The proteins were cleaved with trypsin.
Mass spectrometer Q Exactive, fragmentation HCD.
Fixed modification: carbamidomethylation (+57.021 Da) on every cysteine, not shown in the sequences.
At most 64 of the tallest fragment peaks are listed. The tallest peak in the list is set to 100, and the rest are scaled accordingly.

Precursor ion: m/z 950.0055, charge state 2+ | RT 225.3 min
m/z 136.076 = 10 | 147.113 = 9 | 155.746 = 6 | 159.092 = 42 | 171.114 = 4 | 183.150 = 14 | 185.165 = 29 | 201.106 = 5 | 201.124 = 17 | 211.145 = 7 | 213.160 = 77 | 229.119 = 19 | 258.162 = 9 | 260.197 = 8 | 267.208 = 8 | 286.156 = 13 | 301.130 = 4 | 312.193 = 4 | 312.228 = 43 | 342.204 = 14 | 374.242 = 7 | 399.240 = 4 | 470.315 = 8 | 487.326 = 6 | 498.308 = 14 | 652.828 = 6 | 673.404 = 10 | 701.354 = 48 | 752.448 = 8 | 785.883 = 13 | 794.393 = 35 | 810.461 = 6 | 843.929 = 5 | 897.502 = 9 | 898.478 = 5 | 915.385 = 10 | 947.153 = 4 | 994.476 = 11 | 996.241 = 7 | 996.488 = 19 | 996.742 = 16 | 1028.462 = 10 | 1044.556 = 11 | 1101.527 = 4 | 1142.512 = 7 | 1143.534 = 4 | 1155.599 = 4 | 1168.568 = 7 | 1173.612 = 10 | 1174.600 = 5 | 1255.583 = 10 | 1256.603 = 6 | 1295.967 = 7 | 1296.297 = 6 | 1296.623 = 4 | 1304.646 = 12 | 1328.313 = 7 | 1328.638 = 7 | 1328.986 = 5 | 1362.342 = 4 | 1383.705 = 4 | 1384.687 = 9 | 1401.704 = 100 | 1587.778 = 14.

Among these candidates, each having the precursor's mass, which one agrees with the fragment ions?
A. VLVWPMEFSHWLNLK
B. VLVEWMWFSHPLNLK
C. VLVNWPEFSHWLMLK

Answer: A
For the b and y ions, the match counts are 19 for A, 9 for B and 7 for C.

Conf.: 99%
Marked peaks:
147.113 → y1
159.092 → immonium W
185.165 → a2
213.160 → b2
258.162 → VW-CO internal
260.197 → y2
286.156 → VW internal
312.228 → b3
374.242 → y3
399.240 → LVW internal
470.315 → a4
487.326 → y4
498.308 → b4
652.828 → y10++
673.404 → y5
701.354 → y11++
785.883 → y12-NH3++
794.393 → y12++
810.461 → y6
843.929 → y13++
897.502 → y7
1044.556 → y8
1155.599 → y9-H2O
1173.612 → y9
1304.646 → y10
1384.687 → y11-NH3
1401.704 → y11
1587.778 → y12